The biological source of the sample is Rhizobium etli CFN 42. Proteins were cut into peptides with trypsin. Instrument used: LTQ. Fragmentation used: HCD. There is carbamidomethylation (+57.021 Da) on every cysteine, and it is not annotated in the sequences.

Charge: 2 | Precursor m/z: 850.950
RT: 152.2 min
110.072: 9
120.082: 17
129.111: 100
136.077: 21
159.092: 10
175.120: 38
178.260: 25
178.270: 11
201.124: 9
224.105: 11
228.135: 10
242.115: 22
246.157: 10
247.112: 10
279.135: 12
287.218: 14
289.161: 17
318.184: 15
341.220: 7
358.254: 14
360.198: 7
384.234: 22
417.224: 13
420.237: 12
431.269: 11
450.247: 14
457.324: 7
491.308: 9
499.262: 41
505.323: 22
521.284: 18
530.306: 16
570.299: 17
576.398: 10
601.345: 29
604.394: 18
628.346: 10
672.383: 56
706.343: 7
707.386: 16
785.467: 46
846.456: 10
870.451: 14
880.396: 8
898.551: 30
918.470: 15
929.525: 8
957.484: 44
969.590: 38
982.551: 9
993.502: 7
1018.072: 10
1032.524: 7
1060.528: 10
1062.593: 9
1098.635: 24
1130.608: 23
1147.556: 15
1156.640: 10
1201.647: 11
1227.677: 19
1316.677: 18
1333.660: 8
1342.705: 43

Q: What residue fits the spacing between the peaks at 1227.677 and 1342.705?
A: The spacing of 115.028 matches aspartate (D), whose residue mass is 115.027.

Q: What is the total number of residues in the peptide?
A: 16 residues long.

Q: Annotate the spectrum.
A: [(175.12, "y1"), (289.16, "y2"), (417.22, "y3"), (530.31, "y4"), (601.35, "y5"), (672.38, "y6"), (785.47, "y7"), (898.55, "y8"), (969.59, "y9"), (1098.64, "y10"), (1227.68, "y11"), (1342.71, "y12"), (242.12, "b3-H2O")]

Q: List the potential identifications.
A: GTTVDEEALIAALQNR 0.99